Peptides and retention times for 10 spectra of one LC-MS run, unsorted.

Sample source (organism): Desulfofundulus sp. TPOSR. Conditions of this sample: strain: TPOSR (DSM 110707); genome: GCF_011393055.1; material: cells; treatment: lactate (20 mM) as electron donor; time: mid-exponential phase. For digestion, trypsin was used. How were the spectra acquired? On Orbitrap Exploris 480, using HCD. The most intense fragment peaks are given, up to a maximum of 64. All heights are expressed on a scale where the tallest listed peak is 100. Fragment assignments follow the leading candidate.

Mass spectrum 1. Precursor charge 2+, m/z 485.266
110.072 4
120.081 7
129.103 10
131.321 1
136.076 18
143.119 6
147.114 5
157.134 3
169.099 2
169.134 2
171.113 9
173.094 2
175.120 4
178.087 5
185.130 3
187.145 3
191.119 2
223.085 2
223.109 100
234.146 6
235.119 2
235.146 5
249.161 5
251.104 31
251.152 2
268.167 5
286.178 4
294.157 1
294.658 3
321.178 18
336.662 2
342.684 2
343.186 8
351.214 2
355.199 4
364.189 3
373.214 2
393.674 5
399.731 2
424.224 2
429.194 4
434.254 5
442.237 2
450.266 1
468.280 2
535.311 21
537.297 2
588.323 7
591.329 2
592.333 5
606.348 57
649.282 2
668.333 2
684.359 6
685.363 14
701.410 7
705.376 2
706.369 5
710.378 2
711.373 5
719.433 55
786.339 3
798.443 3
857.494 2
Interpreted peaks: y1 +K (147.11), y2 +S (234.15), y3 +S (321.18), y5 +TI (535.31), y6 +A (606.35), y7 +I (719.43), b2 +SY (251.10), b3 +I (364.19), y1-H2O (129.10), y7-H2O²⁺ (351.21), a2 (223.11), internal-IA-CO (157.13), internal-AT (173.09), internal-IA (185.13), internal-IAT-H2O (268.17), internal-IAT (286.18), Imm-Y (136.08)
Candidate: SYIATISSK
Chance of being right: 0.99
Recorded at 18.6 min

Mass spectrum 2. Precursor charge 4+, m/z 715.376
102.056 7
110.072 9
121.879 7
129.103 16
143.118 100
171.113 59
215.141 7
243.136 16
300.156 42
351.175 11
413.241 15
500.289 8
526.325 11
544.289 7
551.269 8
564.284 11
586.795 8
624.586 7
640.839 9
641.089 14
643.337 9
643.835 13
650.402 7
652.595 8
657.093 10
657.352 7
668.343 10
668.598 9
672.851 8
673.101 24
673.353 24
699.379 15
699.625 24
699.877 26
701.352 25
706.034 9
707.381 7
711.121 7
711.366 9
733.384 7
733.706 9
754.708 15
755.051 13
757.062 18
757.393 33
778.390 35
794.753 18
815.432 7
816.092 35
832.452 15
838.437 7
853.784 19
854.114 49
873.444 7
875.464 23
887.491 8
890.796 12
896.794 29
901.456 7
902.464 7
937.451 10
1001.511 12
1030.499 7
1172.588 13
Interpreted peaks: y4 (564.28), y5 +H (701.35), y5²⁺ (351.18), y7 +SL (901.46), y8 +E (1030.50), y9²⁺ +A (551.27), y10 +A (1172.59), y10²⁺ (586.80), y11²⁺ +L (643.34), y12²⁺ +K (707.38), y14²⁺ +SE (815.43), y16²⁺ +ED (937.45), y17²⁺ +K (1001.51), y19³⁺ +M[Oxidation]L (754.71), y20³⁺ +A (778.39), y21³⁺ +L (816.09), y22³⁺ +L (853.78), y23³⁺ +E (896.79), y23⁴⁺ (672.85), b2 +GL (171.11), b3 +E (300.16), b4 +L (413.24), b5 +L (526.33), a2 (143.12), prec-CH4SO⁴⁺ (699.38), prec-NH3⁴⁺ (711.12), internal-LE-CO (215.14), internal-LE (243.14), Imm-E (102.06), Imm-H (110.07), y11²⁺ iso1 (643.84), y23⁴⁺ iso1 (673.10), y23⁴⁺ iso2 (673.35), prec-CH4SO⁴⁺ iso1 (699.63), prec-CH4SO⁴⁺ iso2 (699.88), prec-NH3⁴⁺ iso1 (711.37), y22³⁺ iso1 (854.11), y7 iso1 (902.46)
Candidate: GLELLAM[Oxidation]LKEDSEKLAAESLHELM[Oxidation]R
Chance of being right: 0.99
Recorded at 50.2 min

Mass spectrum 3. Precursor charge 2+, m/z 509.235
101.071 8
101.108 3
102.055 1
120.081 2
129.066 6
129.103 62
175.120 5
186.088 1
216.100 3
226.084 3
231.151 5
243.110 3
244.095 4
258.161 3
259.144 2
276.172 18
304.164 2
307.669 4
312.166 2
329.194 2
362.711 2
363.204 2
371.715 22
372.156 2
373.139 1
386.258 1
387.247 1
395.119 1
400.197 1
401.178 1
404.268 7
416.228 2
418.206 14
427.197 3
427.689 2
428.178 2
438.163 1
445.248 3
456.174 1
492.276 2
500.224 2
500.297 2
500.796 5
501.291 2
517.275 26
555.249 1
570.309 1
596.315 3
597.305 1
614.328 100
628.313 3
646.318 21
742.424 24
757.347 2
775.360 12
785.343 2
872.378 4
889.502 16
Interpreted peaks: y1 +R (175.12), y2 +E (304.16), y3 +N (418.21), y4 +V (517.28), y4²⁺ (259.14), y5 +E (646.32), y6 +E (775.36), b2 +GA (129.07), b3 +N (243.11), b4 +E (372.16), y3-H2O (400.20), y3-NH3 (401.18), y5-H2O (628.31), y6-H2O (757.35), y7-NH3 (872.38), b3-NH3 (226.08), a2 (101.07), internal-NEE (373.14), Imm-E (102.06)
Candidate: GANEEVNER
Chance of being right: 0.99
Likely co-fragmented peptide: KFKPTSPGR/2 at m/z 509.30, with b2 (276.17), y3 (329.19), b3 (404.27), y4 (416.23), y6 (614.33), y7 (742.42)
Recorded at 7.8 min

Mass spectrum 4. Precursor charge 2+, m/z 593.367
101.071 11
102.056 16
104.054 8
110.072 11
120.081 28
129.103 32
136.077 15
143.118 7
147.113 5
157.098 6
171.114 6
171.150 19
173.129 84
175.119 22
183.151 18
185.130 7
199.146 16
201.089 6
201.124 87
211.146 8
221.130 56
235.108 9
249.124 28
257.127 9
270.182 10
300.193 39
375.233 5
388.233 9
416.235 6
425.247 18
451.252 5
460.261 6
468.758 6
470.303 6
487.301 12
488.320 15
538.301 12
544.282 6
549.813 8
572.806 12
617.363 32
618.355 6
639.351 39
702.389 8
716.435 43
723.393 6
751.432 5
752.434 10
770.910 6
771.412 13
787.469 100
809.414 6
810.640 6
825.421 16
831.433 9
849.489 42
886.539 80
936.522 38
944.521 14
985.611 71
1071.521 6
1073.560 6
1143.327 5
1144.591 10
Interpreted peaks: y1 +R (175.12), y4 +TLV (488.32), y5 +E (617.36), y6 +V (716.44), y7 +A (787.47), y8 +V (886.54), y9 +V (985.61), b2 +TV (201.12), b3 +V (300.19), b5 +VA (470.30), a2 (173.13), internal-VA-CO (143.12), internal-VA (171.11), internal-VV-CO (171.15), internal-VV (199.15), internal-VVA (270.18), Imm-E (102.06)
Candidate: TVVVAVETLVR
Chance of being right: 0.99
Recorded at 33.8 min

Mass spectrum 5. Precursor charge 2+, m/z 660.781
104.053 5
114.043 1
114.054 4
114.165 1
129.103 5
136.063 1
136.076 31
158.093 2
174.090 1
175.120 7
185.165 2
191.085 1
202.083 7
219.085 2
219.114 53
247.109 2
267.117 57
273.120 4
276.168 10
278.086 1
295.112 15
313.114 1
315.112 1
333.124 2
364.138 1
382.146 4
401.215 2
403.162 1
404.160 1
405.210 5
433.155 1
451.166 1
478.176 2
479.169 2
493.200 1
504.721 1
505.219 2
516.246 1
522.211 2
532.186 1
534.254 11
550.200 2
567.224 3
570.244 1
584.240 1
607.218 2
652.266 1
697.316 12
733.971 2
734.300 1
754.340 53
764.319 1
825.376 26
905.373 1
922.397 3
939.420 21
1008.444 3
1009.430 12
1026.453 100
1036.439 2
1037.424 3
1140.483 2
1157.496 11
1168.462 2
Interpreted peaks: y1 +R (175.12), y2 +T (276.17), y3 +E (405.21), y4 +E (534.25), y5 +Y (697.32), y6 +G (754.34), y7 +A (825.38), y8 +N (939.42), y9 +S (1026.45), y10 +M (1157.50), b2 +YM (295.11), b3 +S (382.15), b5 +NA (567.22), y1-NH3 (158.09), y4-H2O (516.25), y8-NH3 (922.40), y9-H2O (1008.44), y9-NH3 (1009.43), y9-H2O²⁺ (504.72), y9-NH3²⁺ (505.22), y10-H2O²⁺ (570.24), b3-H2O (364.14), b4-H2O (478.18), b5-NH3 (550.20), b6-NH3 (607.22), a2 (267.12), prec-NH3²⁺ (652.27), internal-SN (202.08), internal-SNA (273.12), internal-MSN-H2O (315.11), internal-MSN (333.12), internal-MSNA (404.16), Imm-M (104.05), Imm-Y (136.08)
Candidate: YMSNAGYEETR
Chance of being right: 0.99
Recorded at 14.3 min

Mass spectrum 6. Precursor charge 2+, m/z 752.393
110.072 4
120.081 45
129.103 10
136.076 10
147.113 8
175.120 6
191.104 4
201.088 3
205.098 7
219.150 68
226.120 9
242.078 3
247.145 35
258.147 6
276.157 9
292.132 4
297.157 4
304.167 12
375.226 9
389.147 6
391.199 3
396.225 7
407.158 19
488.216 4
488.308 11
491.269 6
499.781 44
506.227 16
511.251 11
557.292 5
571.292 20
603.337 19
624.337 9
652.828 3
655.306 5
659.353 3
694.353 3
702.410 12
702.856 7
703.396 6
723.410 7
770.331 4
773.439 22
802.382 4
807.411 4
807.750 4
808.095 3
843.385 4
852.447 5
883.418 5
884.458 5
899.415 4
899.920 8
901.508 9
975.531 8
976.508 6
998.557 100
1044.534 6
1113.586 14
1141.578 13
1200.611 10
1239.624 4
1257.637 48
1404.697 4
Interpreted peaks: y1 +K (147.11), y2 +E (276.16), y3 +V (375.23), y4 +I (488.31), y5 +D (603.34), y6 +V (702.41), y7 +A (773.44), y8 +Q (901.51), y9 +P (998.56), y9²⁺ (499.78), y10 +D (1113.59), y10²⁺ (557.29), y11 +S (1200.61), y12 +G (1257.64), y13 +F (1404.70), y13²⁺ (702.86), b2 +VF (247.15), b3 +G (304.17), b4 +S (391.20), b5 +D (506.23), b8 +PQA (802.38), y1-H2O (129.10), y2-H2O (258.15), y9-NH3²⁺ (491.27), y12-H2O (1239.62), y13-NH3²⁺ (694.35), b5-H2O (488.22), a2 (219.15), internal-FG (205.10), internal-PQ (226.12), internal-FGS (292.13), internal-PQA (297.16), internal-PQAV (396.23), internal-FGSD (407.16), internal-PQAVD (511.25), internal-PQAVDI (624.34), Imm-F (120.08)
Candidate: VFGSDPQAVDIVEK
Chance of being right: 0.99
Recorded at 27.1 min

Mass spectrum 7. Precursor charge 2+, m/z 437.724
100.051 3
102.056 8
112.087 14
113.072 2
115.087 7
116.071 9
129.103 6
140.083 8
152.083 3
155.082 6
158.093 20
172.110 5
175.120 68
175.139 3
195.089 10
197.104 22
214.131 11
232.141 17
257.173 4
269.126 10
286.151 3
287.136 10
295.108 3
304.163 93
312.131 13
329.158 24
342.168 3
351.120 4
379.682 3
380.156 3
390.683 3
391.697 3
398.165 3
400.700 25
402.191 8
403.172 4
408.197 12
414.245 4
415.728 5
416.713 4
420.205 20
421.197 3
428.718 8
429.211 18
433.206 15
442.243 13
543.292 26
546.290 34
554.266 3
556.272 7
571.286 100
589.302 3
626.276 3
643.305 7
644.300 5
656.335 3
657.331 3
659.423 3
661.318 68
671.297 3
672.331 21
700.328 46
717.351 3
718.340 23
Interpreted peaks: y1 +R (175.12), y2 +E (304.16), y3 +E (433.21), y4 +L (546.29), y5 +D (661.32), b2 +GR (214.13), b3 +D (329.16), b4 +L (442.24), b5 +E (571.29), b6 +E (700.33), y1-NH3 (158.09), y2-H2O (286.15), y2-NH3 (287.14), y5-H2O (643.31), y6-NH3²⁺ (400.70), b2-NH3 (197.10), b3-NH3 (312.13), a4 (414.25), a5 (543.29), a6 (672.33), prec-H2O²⁺ (428.72), prec-NH3²⁺ (429.21), Imm-E (102.06), Imm-R-NH3 (112.09)
Candidate: GRDLEER
Chance of being right: 0.99
Recorded at 7.5 min

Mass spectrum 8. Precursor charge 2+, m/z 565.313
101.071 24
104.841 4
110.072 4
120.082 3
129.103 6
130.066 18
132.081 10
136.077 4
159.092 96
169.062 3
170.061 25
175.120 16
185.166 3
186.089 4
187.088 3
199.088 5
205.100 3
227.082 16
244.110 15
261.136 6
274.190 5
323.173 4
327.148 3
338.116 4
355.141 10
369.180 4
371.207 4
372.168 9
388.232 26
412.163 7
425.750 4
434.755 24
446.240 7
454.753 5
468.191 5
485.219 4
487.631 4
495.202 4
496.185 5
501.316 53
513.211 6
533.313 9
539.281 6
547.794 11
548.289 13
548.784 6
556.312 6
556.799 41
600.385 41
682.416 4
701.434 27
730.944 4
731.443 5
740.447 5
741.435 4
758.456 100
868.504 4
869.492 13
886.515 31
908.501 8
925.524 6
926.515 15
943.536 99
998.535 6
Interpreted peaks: y1 +R (175.12), y2 +V (274.19), y3 +N (388.23), y4 +I (501.32), y5 +V (600.39), y6 +T (701.43), y7 +G (758.46), y8 +Q (886.52), y9 +G (943.54), b2 +WG (244.11), b3 +Q (372.17), y3-NH3 (371.21), y7-H2O (740.45), y7-NH3 (741.44), y8-H2O (868.50), y8-NH3 (869.49), y8-H2O²⁺ (434.76), y9-H2O (925.52), y9-NH3 (926.52), b3-NH3 (355.14), b4-NH3 (412.16), b5-NH3 (513.21), prec-H2O²⁺ (556.31), prec-NH3²⁺ (556.80), internal-GQ (186.09), Imm-Q (101.07), Imm-W (159.09)
Candidate: WGQGTVINVR
Chance of being right: 0.99
Recorded at 24.6 min

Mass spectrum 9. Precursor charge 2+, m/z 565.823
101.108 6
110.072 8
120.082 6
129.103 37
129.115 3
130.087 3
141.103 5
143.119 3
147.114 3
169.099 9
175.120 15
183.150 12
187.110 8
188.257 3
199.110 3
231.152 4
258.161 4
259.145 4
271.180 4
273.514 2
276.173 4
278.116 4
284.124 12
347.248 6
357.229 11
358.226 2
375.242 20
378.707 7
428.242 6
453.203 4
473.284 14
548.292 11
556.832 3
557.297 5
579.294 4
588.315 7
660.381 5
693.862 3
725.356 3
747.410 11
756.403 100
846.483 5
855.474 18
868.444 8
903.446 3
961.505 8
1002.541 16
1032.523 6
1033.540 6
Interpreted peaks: y1 +R (175.12), y5 (473.28), y6 +D (588.32), y8 +PA (756.40), y8²⁺ (378.71), y9 +V (855.47), y9²⁺ (428.24), y10 +F (1002.54), b2 +KF (276.17), b3 +V (375.24), b2-H2O (258.16), b2-NH3 (259.15), b3-H2O (357.23), a1 (101.11), a3 (347.25), internal-PA-CO (141.10), internal-PA (169.10), internal-PAD (284.12), Imm-F (120.08), Imm-R (129.12)
Candidate: KFVPADGGLAR
Chance of being right: 0.99
Recorded at 15.6 min

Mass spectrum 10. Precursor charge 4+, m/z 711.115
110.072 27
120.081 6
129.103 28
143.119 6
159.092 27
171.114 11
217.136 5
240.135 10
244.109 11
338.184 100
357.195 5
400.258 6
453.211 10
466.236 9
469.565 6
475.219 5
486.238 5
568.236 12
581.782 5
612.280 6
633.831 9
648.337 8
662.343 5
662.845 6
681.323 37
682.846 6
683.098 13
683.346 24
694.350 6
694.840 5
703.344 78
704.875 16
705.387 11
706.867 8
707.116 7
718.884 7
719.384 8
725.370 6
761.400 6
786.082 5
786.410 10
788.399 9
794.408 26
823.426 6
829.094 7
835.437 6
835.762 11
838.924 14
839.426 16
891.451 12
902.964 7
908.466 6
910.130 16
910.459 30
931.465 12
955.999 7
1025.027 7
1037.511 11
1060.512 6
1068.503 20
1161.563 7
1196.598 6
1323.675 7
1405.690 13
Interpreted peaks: y2 +YR (338.18), y3 +D (453.21), y4 +D (568.24), y5 +I (681.32), y6 +L (794.41), y7 +H (931.47), y7²⁺ (466.24), y8 +E (1060.51), y9 +T (1161.56), y11 +PF (1405.69), y11²⁺ (703.34), y13²⁺ +GI (788.40), y14²⁺ +T (838.92), y15²⁺ +K (902.96), y17³⁺ +FE (694.35), y19³⁺ +KF (786.08), y20³⁺ +E (829.09), y22³⁺ +GW (910.13), y22⁴⁺ (682.85), b2 +IG (171.11), b3 +W (357.20), b4 +E (486.24), b6 +KF (761.40), b7 +F (908.47), b8 +E (1037.51), b10²⁺ +KT (633.83), b11 +G (1323.68), b11²⁺ (662.34), b12²⁺ +I (718.88), b16²⁺ (956.00), b17³⁺ +H (683.35), b21³⁺ (835.44), y11-NH3²⁺ (694.84), a2 (143.12), prec-NH3⁴⁺ (706.87), internal-GW (244.11), internal-KTGI (400.26), internal-PFTE (475.22), internal-PFTEH (612.28), Imm-H (110.07), Imm-F (120.08), Imm-W (159.09), b11²⁺ iso1 (662.85), y22⁴⁺ iso1 (683.10), prec-NH3⁴⁺ iso1 (707.12), b12²⁺ iso1 (719.38), y19³⁺ iso1 (786.41), y14²⁺ iso1 (839.43), y22³⁺ iso1 (910.46)
Candidate: IGWEKFFEKTGIPFTEHLIDDYR
Chance of being right: 0.99
Recorded at 45.6 min